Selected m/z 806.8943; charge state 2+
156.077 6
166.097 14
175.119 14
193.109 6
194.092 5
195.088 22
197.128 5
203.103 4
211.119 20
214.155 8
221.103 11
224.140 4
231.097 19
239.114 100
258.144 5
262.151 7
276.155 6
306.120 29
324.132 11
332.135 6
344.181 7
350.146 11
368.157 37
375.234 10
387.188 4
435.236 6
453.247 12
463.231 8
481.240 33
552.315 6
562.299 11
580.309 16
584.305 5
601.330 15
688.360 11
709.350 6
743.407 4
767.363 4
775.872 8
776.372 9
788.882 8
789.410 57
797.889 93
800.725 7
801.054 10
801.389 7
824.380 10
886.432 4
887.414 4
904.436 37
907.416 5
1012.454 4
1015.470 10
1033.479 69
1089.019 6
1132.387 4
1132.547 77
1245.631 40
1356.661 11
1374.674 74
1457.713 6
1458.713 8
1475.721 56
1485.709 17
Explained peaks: 175.119: y1, 203.103: int(TE-28), 211.119: a2, 221.103: b2-18, 231.097: int(TE), 239.114: b2, 262.151: y2, 344.181: int(TEI), 350.146: b3-18, 368.157: b3, 375.234: y3, 453.247: a4, 463.231: b4-18, 481.240: b4, 552.315: a5, 562.299: b5-18, 580.309: b5, 584.305: y5-17, 601.330: y5, 688.360: y6, 709.350: b6, 789.410: y7, 797.889: prec-18^2, 824.380: b7, 886.432: y8-18, 887.414: y8-17, 904.436: y8, 907.416: b8-18, 1012.454: b9, 1015.470: y9-18, 1033.479: y9, 1132.547: y10, 1245.631: y11, 1356.661: y12-18, 1374.674: y12, 1457.713: y13-18, 1458.713: y13-18+i, 1475.721: y13
Match: HTEIVEDTSPELSR (confidence 0.99)
PTMs: none
Formula: C67H109N19O27
Calculated mass: 1611.7740 Da
Precursor mass error: +0.0 ppm
Intensity explained: 81%
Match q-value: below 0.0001
Protein: Phosphotransferase (EHI_098290, A0A8U0WP42)
Position in protein: 321-334
Species: Entamoeba histolytica
Neutral mass: 1611.774 Da

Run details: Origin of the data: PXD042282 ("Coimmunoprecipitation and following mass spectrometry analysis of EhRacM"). Species of origin: Entamoeba histolytica HM-1:IMSS. DSP crosslinking, anti-HA agarose immunoprecipitation, HA-peptide elution; SP3 cleanup, reduction/alkylation, on-bead trypsin digestion; nanoLC C18 reverse-phase, Orbitrap Fusion Lumos DDA with HCD; Mascot/Scaffold search. Sample details: strain: HM-1:IMSS; material: trophozoites; genotype: HA-EhRacM overexpression; treatment: DSP crosslinking; medium: BIS medium; extract: anti-HA co-immunoprecipitation eluate. The protease used was trypsin. Instrument for these spectra: Orbitrap Fusion Lumos.